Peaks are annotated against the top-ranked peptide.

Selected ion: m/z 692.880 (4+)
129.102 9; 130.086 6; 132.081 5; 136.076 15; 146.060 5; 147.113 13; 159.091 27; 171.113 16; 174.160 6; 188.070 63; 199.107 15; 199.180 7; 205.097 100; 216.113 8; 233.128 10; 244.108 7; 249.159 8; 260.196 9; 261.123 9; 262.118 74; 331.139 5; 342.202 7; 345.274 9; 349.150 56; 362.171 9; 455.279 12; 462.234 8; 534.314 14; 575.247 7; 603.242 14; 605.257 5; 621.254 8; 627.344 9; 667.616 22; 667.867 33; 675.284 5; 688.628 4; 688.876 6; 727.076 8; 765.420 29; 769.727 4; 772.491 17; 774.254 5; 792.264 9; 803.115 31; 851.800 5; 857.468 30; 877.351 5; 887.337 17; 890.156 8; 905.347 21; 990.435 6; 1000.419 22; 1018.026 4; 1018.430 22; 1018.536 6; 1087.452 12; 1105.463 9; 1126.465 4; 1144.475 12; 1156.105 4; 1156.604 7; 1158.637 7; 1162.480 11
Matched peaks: 667.87 y25⁴⁺ M+1; 803.12 y23³⁺; 857.47 y24³⁺; 765.42 y22³⁺; 667.62 y25⁴⁺; 772.49 y8; 171.11 a2; 199.11 b2; 136.08 imm Y; 534.31 y11²⁺; 147.11 y1; 455.28 y9²⁺; 260.20 y2; 627.34 y13²⁺; 129.10 y1-H2O; 362.17 b3; 727.08 y21³⁺; 688.88 prec-NH3⁴⁺ M+1; 130.09 y1-NH3; 688.63 prec-NH3⁴⁺
Candidates:
- TPYIDFLRPIIADADTGHGGITAIIK [probable]
Elemental formula: C127H202N32O37; Calculated mass: 2767.4909 Da; Bonds covered: 11 of 25; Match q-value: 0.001; Protein match: Isocitrate lyase (ICL1, Q9P8Q7); Precursor neutral mass: 2767.491 Da; Stretches of unproven order: F6-D13, A14-D15, T16-G17, G19-I24

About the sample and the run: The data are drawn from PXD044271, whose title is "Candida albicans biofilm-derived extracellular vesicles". Taxonomy: Candida albicans. Biofilm EVs (20 µg protein) lysed in SDS with sonication, TCA precipitated, SP3 bead cleanup, DTT/IAA, Trypsin/Lys-C digestion; nanoLC (PepMap C18) coupled to Q Exactive, data-dependent MS/MS, Mascot search against Swiss-Prot Fungi. Conditions of this sample: strain: SC5314; material: biofilm-derived extracellular vesicles; medium: RPMI 1640 with HEPES; time: 48 h biofilm growth. The proteins had been digested by trypsin. The measurements were made on Q Exactive HF.